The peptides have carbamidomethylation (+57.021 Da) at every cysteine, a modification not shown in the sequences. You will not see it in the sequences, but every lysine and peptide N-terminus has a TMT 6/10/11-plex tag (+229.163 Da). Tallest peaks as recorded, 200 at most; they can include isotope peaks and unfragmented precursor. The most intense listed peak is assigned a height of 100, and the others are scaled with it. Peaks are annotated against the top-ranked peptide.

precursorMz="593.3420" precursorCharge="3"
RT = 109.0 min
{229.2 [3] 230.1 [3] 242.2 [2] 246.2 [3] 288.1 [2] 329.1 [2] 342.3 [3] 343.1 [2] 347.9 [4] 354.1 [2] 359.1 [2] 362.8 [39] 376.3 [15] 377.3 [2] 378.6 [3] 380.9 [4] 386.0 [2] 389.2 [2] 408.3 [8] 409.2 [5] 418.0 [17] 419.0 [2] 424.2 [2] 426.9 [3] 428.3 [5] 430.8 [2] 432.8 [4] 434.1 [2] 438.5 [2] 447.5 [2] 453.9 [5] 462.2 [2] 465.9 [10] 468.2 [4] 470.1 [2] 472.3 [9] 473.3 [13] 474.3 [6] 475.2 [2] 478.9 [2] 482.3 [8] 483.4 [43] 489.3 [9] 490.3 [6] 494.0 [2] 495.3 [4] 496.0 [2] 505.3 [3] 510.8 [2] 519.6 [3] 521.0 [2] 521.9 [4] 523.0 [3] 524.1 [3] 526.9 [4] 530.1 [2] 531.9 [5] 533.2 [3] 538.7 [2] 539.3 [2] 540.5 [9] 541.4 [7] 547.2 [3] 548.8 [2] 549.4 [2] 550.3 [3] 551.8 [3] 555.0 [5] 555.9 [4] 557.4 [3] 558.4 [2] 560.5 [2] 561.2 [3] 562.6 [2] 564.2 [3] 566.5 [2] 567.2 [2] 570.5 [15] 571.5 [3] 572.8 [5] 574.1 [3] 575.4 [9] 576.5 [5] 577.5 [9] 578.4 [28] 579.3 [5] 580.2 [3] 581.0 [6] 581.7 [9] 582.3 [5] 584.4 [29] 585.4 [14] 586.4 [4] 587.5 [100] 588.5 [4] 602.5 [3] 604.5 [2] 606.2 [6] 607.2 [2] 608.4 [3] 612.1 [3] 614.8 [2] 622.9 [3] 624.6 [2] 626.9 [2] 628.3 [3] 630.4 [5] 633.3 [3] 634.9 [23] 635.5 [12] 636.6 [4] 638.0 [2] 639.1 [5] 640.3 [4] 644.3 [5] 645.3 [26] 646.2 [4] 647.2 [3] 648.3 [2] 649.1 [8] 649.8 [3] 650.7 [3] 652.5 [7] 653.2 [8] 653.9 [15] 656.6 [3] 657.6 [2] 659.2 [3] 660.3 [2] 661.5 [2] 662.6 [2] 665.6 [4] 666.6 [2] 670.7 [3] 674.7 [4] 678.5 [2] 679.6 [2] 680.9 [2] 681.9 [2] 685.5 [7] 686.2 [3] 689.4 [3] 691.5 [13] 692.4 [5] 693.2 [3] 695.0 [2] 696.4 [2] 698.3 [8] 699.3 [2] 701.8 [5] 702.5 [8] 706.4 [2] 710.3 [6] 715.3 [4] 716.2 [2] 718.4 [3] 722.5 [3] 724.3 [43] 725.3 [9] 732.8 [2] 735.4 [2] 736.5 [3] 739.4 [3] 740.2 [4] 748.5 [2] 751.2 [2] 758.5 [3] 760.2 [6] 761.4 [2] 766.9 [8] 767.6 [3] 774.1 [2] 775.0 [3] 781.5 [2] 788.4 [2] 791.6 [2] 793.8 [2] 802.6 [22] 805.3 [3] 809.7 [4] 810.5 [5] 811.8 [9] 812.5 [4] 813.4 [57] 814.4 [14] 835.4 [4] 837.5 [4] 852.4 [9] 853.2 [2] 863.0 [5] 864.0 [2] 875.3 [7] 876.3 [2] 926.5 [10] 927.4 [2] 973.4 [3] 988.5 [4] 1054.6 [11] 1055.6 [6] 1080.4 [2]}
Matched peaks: y2 = 246.2 | y6^2 = 362.8 | b2 = 472.3 | y4 = 473.3 | y4 13C = 474.3 | y8^2 = 483.4 | y6 = 724.3 | y6 13C = 725.3 | b11^2 = 766.9 | b12^2 = 802.6 | b5 = 813.4 | b5 13C = 814.4 | y7 = 852.4 | y7 13C = 853.2 | b6 = 926.5 | b6 13C = 927.4 | b7 = 1054.6 | b7 13C = 1055.6
Peptide matches:
* LEILDLQHNNLAR (0.99)
Modifications: only the fixed ones; Share of listed intensity explained: 25%; Backbone bonds with an ion: 7 of 12; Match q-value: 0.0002; Protein: Toll-like receptor 3 (TLR3, O15455); Position in protein: 532-544; Organism: Homo sapiens; Order not shown by the fragments: L1-E2, I3-D5, H8-N9, N10-L11

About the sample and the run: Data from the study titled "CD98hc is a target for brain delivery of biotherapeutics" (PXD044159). The sample under study is from Homo sapiens. Proteolysis: trypsin. Precursors were fragmented using CID; instrument: Orbitrap Fusion. Fragment m/z values are accurate only to about 0.5.